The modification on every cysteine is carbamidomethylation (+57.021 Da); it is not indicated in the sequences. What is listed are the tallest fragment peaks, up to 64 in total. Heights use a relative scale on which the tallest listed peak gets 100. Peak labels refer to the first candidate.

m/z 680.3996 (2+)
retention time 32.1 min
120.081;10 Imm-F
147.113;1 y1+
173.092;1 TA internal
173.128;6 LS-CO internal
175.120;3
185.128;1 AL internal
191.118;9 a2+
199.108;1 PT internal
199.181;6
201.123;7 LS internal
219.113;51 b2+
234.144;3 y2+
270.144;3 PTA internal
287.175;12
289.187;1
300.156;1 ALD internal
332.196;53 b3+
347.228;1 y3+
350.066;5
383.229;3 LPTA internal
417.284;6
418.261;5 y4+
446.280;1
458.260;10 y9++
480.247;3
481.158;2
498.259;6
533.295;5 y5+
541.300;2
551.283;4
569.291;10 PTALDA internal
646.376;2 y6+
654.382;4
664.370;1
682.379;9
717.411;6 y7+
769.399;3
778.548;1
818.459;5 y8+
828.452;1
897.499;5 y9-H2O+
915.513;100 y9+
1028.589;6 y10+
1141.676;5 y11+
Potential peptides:
  FALLPTALDALSK, probability 50%
  FALIPTALDALSK, probability 50%
Mass alone cannot separate the I and L versions.

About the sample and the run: Source organism: Homo sapiens. Fragmented using HCD.